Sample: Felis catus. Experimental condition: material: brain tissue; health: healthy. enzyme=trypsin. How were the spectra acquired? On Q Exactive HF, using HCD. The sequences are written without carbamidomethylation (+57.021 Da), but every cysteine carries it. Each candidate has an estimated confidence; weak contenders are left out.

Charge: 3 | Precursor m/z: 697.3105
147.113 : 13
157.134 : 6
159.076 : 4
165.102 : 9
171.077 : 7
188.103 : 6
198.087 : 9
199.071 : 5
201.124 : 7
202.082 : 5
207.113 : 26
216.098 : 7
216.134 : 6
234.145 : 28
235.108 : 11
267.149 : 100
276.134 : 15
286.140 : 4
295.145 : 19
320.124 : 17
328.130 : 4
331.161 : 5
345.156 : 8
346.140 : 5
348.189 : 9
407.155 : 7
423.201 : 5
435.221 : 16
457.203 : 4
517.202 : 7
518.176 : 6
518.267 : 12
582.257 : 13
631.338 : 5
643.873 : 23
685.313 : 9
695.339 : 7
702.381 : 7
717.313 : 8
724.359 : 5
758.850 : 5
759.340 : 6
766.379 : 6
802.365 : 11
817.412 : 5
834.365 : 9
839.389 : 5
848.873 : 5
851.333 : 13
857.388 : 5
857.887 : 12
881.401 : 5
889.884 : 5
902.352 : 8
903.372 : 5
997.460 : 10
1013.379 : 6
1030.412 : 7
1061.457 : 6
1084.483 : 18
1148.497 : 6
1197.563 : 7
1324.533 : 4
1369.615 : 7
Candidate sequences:
#1 FFQSFGDLSSADAIM[Oxidation]SNSK with a sodium ion in place of a proton (+21.982 Da) (unlocalised) (prob. 0.90)
Species: Felis catus
Measured neutral mass: 2088.910 Da
Annotated peaks: y1 = 147.113, y2 = 234.145, y3 = 348.189, y4 = 435.221, y5 = 582.257, y6 = 695.339, y7 = 766.379, y10 = 1061.457, y11 = 1148.497, y14²⁺ = 717.313, y16²⁺ = 834.365, b2 = 295.145, b3 = 423.201, y2-H2O = 216.134, y3-NH3 = 331.161, y6-CH4SO = 631.338, y7-CH4SO = 702.381, y8-CH4SO = 839.389, y10-CH4SO = 997.460, y11-CH4SO = 1084.483, y14-CH4SO = 1369.615, y14-CH4SO²⁺ = 685.313, y16-CH4SO²⁺ = 802.365, y17-NH3²⁺ = 889.884, a2 = 267.149, int. SA = 159.076, int. QS-CO = 188.103, int. QS-H2O = 198.087, int. LS = 201.124, int. SN = 202.082, int. SF-CO = 207.113, int. QS = 216.098, int. SF = 235.108, int. FQ = 276.134, int. GDL = 286.140, int. FGD = 320.124, int. SFGD = 407.155